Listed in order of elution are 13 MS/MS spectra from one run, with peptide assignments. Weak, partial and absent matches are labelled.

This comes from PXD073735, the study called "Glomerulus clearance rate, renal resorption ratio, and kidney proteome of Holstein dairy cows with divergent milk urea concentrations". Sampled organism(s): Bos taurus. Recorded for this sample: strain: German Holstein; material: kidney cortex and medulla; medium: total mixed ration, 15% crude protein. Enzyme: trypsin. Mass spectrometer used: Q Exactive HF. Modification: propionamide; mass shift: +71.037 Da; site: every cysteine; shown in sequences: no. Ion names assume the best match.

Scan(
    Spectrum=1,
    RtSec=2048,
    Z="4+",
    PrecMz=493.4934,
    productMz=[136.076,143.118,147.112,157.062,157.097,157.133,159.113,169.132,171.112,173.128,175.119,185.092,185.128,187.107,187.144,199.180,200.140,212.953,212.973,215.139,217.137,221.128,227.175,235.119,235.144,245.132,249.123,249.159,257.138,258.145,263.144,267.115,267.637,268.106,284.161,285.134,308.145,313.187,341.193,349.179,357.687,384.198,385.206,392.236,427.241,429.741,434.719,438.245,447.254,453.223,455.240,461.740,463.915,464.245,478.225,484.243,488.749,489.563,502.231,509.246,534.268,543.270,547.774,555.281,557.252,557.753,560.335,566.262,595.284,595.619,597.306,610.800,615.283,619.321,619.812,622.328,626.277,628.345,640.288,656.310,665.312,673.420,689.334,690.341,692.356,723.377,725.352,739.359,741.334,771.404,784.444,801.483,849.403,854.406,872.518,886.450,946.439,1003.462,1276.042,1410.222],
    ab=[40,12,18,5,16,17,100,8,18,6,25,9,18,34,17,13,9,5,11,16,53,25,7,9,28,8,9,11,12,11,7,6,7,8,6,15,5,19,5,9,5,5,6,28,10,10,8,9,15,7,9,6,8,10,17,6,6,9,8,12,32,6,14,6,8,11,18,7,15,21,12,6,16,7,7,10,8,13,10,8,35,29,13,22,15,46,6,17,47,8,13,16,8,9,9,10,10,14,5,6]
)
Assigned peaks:
- 159.113: a2
- 175.119: y1
- 187.107: b2
- 258.145: b3
- 308.145: y5++
- 349.179: y3
- 455.240: AVFH internal
- 478.225: y4
- 489.563: y13+++
- 502.231: y9++
- 557.252: y10-H2O++
- 557.753: y10-NH3++
- 566.262: y10++
- 595.284: y16+++
- 595.619: y16+++ M+1
- 615.283: y5
- 656.310: y12-H2O++
- 665.312: y12++
- 946.439: y8
- 1003.462: y9
Potential peptides: {"SVAVFHPTQGPSFHESSR picked at isotope +1": "99%"}
Elemental formula: C87H128N26O27

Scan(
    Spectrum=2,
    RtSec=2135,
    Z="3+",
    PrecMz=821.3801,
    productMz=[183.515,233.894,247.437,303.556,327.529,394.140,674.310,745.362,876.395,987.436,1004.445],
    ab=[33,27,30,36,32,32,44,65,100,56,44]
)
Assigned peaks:
- 674.310: y5
- 745.362: y6
- 876.395: y7
- 987.436: y8-NH3
- 1004.445: y8
Potential peptides: {"EVQADKEQSEAELQMAQQENR picked at isotope +1": "60%"}

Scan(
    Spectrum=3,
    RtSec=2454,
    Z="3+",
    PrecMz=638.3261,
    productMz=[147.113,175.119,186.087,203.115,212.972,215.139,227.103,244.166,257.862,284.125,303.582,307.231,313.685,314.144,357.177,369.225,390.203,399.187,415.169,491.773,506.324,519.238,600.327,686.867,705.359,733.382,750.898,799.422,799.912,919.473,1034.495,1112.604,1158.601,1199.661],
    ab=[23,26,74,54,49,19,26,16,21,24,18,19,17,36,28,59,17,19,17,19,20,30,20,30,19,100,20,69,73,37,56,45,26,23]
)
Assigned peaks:
- 175.119: y1
- 186.087: b3
- 313.685: y5++
- 314.144: b4
- 357.177: TASP internal
- 369.225: y3
- 390.203: ELF internal
- 399.187: PETA internal
- 600.327: y10++
- 750.898: y13++
- 799.422: y14++
- 1112.604: y9
- 1199.661: y10
Potential peptides: {"AGGQPETASPELFKEPPR picked at isotope +2": "90%"}
Elemental formula: C84H131N23O28

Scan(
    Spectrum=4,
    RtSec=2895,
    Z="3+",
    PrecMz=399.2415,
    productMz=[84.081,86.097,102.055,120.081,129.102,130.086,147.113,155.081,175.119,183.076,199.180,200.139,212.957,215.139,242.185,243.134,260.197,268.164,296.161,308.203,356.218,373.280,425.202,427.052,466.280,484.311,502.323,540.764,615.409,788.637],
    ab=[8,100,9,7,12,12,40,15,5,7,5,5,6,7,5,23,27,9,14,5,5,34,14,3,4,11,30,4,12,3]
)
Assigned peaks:
- 84.081: imm. K-NH3
- 86.097: imm. L/I
- 102.055: imm. E
- 129.102: y1-H2O
- 130.086: y1-NH3
- 147.113: y1
- 215.139: LE-CO internal
- 242.185: y2-H2O
- 243.134: LE internal
- 260.197: y2
- 308.203: y5++
- 356.218: LEL internal
- 373.280: y3
- 484.311: y4-H2O
- 502.323: y4
- 615.409: y5
Potential peptides: {"SLGQPPLELLK picked at isotope +1": "99%"}
Elemental formula: C55H95N13O16

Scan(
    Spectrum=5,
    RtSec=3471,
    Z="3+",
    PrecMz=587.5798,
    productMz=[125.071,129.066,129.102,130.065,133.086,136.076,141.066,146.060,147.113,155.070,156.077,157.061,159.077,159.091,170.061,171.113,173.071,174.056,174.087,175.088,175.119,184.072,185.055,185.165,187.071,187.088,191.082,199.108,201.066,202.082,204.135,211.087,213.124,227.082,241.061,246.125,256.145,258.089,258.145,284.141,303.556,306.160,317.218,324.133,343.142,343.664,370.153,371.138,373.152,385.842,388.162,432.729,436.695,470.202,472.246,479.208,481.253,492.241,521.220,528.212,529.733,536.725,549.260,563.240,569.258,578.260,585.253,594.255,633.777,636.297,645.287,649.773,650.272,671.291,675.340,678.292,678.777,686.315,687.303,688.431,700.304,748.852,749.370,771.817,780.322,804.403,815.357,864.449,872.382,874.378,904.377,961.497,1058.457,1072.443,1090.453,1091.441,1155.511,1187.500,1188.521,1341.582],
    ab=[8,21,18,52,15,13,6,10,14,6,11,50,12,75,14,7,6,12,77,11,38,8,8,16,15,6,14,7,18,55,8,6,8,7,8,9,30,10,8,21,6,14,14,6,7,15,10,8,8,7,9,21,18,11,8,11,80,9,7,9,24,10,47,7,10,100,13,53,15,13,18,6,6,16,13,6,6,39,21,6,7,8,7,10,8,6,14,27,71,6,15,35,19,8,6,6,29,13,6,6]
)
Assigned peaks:
- 159.091: imm. W
- 174.087: a2
- 175.119: y1
- 184.072: b2-H2O
- 185.055: b2-NH3
- 202.082: b2
- 306.160: y2
- 324.133: GEH internal
- 343.664: y5++
- 370.153: b3-H2O
- 371.138: b3-NH3
- 373.152: WGE internal
- 388.162: b3
- 436.695: y7++
- 492.241: y3
- 549.260: y4
- 585.253: y9-H2O++
- 594.255: y9++
- 649.773: y10-H2O++
- 650.272: y10-NH3++
- 678.292: y11-H2O++
- 678.777: y11-NH3++
- 686.315: y5
- 771.817: y12-NH3++
- 780.322: y12++
- 815.357: y6
- 872.382: y7
- 1187.500: y9
Potential peptides: {"NSWGEP(ox)W(ox)GEHGWMR": "40%"}

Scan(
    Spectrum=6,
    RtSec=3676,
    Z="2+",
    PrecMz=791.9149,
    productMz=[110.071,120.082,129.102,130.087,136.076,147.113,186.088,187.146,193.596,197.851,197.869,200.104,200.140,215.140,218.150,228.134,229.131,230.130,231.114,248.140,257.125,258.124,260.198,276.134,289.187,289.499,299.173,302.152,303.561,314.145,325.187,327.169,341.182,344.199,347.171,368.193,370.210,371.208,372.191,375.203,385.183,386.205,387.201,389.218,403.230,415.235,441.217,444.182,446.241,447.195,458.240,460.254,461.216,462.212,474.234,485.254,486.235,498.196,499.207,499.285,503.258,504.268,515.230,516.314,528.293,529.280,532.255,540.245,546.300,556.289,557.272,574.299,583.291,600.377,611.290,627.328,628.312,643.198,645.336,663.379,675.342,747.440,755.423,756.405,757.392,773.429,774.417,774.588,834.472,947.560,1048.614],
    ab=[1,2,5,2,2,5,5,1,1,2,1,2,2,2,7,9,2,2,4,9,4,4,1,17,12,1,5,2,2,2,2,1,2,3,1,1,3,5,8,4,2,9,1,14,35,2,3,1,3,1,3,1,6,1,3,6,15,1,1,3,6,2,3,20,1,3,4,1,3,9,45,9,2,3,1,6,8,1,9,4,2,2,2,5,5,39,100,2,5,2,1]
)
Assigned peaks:
- 120.082: imm. F
- 129.102: y1-H2O
- 130.087: y1-NH3
- 147.113: y1
- 187.146: a2
- 215.140: b2
- 260.198: y2
- 600.377: y6
- 675.342: y13-H2O++
- 747.440: y7
- 834.472: y8
- 947.560: y9
- 1048.614: y10
Potential peptides: {"ITGDM(ox)TISFPSGVIK picked at isotope +1": "85%"}
Elemental formula: C70H116N16O23S

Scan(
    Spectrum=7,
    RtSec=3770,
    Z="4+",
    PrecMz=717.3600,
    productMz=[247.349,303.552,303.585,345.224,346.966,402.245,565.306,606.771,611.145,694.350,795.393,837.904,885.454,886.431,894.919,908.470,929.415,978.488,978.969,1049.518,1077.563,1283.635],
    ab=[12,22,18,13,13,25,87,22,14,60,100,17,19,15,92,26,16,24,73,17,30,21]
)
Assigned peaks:
- 402.245: y3
- 565.306: y4
- 694.350: y5
- 795.393: y6
- 894.919: b16++
- 908.470: y7
- 978.969: b18++
- 1049.518: b10
- 1283.635: b12
Potential peptides: {"KGSIYSLNEGYAKDFDPALTEYVQR picked at isotope +2": "90%"}
Elemental formula: C129H194N32O42

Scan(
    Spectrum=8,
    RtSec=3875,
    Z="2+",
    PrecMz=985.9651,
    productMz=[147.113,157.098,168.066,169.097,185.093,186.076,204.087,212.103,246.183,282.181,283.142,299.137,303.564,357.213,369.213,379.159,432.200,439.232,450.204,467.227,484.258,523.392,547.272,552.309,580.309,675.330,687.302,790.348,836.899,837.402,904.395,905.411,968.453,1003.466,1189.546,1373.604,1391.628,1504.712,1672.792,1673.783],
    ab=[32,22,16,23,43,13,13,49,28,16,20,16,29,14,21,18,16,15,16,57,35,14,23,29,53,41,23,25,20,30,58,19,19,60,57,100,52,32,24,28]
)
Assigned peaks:
- 147.113: y1
- 157.098: a2
- 169.097: PA internal
- 185.093: b2
- 212.103: PN internal
- 246.183: y2
- 282.181: PAL internal
- 283.142: NPA internal
- 299.137: b3
- 357.213: y3-H2O
- 379.159: b4-NH3
- 439.232: a5
- 450.204: b5-NH3
- 467.227: b5
- 484.258: PALW(ox) internal
- 547.272: y5
- 580.309: b6
- 675.330: y6
- 687.302: y11-H2O++
- 790.348: y7
- 836.899: y14++
- 837.402: y14++ M+1
- 904.395: y8
- 968.453: b8
- 1003.466: y9
- 1189.546: y10
- 1373.604: y11-H2O
- 1391.628: y11
- 1504.712: y12
- 1672.792: y14
- 1673.783: y14 M+1
Potential peptides: {"SPNPALW(ox)WVNDQGDEVK": "90%"}
Elemental formula: C88H127N23O29

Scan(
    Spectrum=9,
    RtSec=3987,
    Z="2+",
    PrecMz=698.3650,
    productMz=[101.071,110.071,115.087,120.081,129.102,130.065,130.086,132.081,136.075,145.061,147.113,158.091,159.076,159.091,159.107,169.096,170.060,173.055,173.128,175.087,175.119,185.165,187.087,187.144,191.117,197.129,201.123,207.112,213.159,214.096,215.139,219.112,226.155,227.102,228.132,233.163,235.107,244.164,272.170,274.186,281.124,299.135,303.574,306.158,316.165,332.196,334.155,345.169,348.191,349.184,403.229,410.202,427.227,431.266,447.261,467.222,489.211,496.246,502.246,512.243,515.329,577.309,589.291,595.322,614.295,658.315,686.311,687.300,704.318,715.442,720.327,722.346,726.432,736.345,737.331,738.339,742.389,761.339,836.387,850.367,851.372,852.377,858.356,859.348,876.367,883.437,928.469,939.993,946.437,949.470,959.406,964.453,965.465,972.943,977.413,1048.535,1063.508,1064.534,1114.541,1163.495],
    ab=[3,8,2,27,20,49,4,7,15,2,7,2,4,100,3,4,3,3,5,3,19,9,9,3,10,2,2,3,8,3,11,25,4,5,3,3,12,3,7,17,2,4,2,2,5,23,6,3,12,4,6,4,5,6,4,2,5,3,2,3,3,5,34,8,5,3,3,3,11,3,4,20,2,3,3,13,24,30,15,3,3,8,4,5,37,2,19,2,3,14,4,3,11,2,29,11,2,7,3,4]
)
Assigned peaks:
- 120.081: imm. F
- 158.091: y1-NH3
- 175.119: y1
- 191.117: a2
- 219.112: b2
- 332.196: b3
- 349.184: y3
- 431.266: b4
- 496.246: y4
- 720.327: y6-H2O
- 738.339: y6
- 852.377: y7
- 965.465: y8
- 1064.534: y9
Potential peptides: {"AFIVLNP(ox)EFSSR": "65%"}

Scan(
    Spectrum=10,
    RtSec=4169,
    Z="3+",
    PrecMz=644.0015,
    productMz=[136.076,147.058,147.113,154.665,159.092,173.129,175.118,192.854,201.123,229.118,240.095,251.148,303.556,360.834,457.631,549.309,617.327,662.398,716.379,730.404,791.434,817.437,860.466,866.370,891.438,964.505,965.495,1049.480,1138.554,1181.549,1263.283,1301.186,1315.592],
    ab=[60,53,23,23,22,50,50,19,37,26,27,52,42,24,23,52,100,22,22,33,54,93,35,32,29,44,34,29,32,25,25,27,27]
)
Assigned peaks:
- 147.113: y1
- 201.123: y2-NH3
- 229.118: LD internal
- 251.148: b2
- 549.309: b5
- 617.327: y6
- 662.398: b6
- 730.404: y7
- 791.434: b7
- 817.437: y8
- 964.505: y9
- 965.495: b8
- 1138.554: y10
Potential peptides: {"IHLGQLECFSLGNLDAK picked at isotope +1": "99%"}
Elemental formula: C85H137N23O26S

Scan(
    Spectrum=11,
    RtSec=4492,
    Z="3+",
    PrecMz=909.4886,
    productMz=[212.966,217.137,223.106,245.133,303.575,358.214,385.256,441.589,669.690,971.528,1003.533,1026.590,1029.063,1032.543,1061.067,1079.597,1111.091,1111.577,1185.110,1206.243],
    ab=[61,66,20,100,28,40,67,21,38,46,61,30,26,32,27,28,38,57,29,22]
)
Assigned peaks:
- 217.137: a2
- 245.133: b2
- 358.214: b3
- 385.256: y3
- 1003.533: y19++
- 1026.590: y9
- 1111.091: y22++
Potential peptides: {"IMLFTGGPPTQGPGM(ox)VVGDELKVPIR picked at isotope +1": "35%", "IMLFTGGPPTQ(deam)GPGM(ox)VVGDELKVPIR": "15%", "IMLFTGGPPTQGP(ox)GMVVGDELKVPIR picked at isotope +1": "10%"}

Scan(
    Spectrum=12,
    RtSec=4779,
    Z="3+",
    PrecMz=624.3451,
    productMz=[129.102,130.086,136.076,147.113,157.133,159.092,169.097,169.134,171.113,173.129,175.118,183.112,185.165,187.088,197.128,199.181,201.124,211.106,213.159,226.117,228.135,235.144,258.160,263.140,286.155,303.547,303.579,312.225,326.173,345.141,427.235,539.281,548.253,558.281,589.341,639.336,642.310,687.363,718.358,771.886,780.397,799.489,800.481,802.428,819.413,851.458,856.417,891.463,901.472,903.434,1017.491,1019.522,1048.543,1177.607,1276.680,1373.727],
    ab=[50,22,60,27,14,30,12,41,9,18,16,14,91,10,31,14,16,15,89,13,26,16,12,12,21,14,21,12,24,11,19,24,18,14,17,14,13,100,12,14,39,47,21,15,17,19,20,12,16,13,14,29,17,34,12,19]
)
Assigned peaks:
- 129.102: y1-H2O
- 130.086: y1-NH3
- 147.113: y1
- 159.092: imm. W
- 185.165: a2
- 213.159: b2
- 312.225: b3
- 326.173: PVE internal
- 687.363: y11++
- 771.886: y12-NH3++
- 780.397: y12++
- 901.472: y7
- 1048.543: y8
- 1177.607: y9
- 1276.680: y10
- 1373.727: y11
Potential peptides: {"VLVWPVEFSHW(kyn)LNIK": "80%"}

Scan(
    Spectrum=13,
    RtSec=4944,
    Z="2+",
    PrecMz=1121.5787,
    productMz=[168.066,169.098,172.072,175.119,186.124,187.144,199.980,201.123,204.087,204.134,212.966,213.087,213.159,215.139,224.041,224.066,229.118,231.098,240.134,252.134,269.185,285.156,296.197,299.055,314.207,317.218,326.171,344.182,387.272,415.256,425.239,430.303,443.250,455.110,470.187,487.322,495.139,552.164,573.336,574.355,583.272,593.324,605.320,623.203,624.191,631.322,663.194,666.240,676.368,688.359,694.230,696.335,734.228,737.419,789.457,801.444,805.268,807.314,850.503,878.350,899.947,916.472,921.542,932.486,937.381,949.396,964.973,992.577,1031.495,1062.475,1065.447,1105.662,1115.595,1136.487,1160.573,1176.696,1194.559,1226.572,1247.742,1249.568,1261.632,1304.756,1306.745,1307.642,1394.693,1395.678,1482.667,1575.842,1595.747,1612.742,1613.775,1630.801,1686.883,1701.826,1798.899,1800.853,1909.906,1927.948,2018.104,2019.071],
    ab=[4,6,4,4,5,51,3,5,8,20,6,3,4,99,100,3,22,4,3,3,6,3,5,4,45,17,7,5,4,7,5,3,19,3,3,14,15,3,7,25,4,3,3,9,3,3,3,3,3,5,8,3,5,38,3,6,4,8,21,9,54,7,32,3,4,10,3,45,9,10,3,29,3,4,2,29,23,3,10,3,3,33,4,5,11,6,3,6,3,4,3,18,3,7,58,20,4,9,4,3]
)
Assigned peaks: none
Potential peptides: none found